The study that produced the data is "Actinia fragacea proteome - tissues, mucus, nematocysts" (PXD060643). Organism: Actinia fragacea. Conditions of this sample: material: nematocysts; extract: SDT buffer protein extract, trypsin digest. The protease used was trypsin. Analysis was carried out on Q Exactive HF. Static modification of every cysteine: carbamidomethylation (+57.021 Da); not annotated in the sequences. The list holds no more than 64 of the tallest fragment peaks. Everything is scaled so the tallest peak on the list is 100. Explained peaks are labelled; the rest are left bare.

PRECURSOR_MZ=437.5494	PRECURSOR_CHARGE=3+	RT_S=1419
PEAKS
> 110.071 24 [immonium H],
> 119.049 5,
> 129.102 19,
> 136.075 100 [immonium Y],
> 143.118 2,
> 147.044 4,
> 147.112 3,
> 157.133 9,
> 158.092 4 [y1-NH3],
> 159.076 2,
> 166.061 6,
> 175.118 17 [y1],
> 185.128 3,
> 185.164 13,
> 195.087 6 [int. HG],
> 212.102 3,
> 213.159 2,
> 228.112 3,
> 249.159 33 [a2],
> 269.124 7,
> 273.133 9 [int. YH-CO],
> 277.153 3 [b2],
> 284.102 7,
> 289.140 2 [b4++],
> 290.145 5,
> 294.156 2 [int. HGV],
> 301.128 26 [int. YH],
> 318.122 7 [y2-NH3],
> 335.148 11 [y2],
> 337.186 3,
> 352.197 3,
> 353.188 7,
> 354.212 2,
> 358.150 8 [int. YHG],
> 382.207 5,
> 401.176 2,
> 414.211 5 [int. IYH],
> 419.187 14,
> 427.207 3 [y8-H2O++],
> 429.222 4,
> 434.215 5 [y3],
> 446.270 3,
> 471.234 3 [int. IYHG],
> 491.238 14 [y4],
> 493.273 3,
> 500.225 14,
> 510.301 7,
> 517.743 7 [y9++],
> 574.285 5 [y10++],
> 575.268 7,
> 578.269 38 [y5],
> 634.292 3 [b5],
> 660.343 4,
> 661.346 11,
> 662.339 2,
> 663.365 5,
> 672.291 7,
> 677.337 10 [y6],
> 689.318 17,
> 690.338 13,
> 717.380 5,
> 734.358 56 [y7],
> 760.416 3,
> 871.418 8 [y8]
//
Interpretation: YIYHGVSGVCR
Confidence in the match: 99%
PTMs: only the fixed ones; Elemental formula: C58H87N17O16S; Calculated monoisotopic mass: 1309.6237 Da; Explained intensity: 63%; Backbone bonds with an ion: 10 of 10; Residues the ladder does not order: none